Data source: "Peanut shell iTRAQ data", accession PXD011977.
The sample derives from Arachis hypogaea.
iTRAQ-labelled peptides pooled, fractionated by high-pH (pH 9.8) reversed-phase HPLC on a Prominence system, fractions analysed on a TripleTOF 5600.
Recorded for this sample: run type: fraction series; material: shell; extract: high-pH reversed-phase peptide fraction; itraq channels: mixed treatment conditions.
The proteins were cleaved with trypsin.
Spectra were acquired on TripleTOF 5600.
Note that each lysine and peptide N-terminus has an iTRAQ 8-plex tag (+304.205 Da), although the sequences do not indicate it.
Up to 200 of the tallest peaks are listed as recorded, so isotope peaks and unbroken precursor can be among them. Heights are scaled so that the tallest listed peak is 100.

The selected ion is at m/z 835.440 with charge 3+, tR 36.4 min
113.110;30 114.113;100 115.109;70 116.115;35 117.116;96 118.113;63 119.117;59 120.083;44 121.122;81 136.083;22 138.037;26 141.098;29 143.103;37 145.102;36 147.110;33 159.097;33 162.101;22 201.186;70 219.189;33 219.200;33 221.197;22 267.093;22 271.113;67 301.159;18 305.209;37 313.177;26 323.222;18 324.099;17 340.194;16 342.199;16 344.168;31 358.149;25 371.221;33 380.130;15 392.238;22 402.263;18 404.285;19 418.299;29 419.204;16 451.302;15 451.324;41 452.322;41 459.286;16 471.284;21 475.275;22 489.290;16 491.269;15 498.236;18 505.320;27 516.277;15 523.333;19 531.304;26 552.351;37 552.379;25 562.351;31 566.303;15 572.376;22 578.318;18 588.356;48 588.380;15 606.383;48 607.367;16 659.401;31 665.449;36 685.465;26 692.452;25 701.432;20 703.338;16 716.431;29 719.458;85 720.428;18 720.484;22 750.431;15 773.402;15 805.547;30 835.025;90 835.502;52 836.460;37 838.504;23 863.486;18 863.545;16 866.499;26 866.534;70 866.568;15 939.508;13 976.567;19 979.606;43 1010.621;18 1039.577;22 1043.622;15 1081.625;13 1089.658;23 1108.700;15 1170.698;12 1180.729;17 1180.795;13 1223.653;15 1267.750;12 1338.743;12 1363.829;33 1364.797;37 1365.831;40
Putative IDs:
1. SLTIFIEDNQTGSEITK (99%)
Modifications: only the fixed ones | Molecular formula: C96[13C]14H182N26[15N]2O37 | Calculated mass: 2503.3631 Da | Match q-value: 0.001 | Precursor neutral mass: 2503.298 Da
Peaks accounted for:
  451.32 y1
  665.45 y3
  1039.58 y7
  392.24 b1
  505.32 b2
  606.38 b3
  719.46 b4
  866.53 b5
  979.61 b6
  588.36 b3-18
  305.21 intact tag
  113.11 reporter
  114.11 reporter
  115.11 reporter
  116.12 reporter
  117.12 reporter
  118.11 reporter
  119.12 reporter
  121.12 reporter